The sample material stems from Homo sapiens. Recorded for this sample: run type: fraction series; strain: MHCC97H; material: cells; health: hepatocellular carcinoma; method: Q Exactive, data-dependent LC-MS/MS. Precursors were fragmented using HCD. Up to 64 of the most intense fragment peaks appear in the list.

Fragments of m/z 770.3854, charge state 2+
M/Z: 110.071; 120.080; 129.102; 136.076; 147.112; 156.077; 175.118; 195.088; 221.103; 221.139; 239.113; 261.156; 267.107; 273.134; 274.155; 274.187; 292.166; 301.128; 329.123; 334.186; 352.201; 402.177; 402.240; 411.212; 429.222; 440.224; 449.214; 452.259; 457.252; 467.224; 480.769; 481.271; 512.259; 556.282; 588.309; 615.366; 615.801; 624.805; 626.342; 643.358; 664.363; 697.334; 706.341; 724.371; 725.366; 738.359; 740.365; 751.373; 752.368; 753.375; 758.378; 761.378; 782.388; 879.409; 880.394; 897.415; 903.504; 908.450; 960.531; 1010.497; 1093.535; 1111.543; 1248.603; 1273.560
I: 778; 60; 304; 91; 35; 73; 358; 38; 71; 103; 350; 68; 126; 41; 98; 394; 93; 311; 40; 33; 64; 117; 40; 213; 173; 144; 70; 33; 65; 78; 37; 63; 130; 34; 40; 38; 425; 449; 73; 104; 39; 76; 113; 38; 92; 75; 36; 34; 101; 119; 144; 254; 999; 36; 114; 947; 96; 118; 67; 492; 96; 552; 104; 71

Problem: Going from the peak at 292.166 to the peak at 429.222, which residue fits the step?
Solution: They sit 137.056 apart, and that matches histidine (H) (residue mass 137.059).

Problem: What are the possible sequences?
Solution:
* KYHTIN[Deamidated]GHNAEVR	99%

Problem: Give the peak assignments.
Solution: 110.071: imm(H), 136.076: imm(Y), 175.118: y1, 195.088: internal-GH, 221.103: internal-HT-H2O, 239.113: internal-HT, 273.134: internal-YH-CO, 274.155: b2-H2O, 274.187: y2, 292.166: b2, 301.128: internal-YH, 402.177: internal-YHT, 411.212: b3-H2O, 429.222: b3, 449.214: y8++, 467.224: internal-HTIN[Deamidated], 512.259: b4-H2O, 556.282: y10++, 588.309: y5, 615.801: y11-H2O++, 624.805: y11++, 643.358: b5, 697.334: y12-H2O++, 706.341: y12++, 725.366: y6, 740.365: b6-H2O, 758.378: b6, 761.378: precursor-H2O++, 782.388: y7, 879.409: y8-H2O, 880.394: y8-NH3, 897.415: y8, 1010.497: y9, 1093.535: y10-H2O, 1111.543: y10, 1248.603: y11

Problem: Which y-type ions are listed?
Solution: y1, y2, y5, y6, y7, y8, y9, y10, y11 and y12.

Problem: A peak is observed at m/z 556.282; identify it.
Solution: Assignment for m/z 556.282: y10++, i.e. the last 10 residues (TINGHNAEVR), charge 2+.

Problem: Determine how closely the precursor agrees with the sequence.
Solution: The m/z should be 770.3868 in theory, so the error is -1.8 ppm.

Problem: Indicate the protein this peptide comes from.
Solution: Heterogeneous nuclear ribonucleoproteins A2/B1 (HNRNPA2B1, P22626), residues 173 to 185.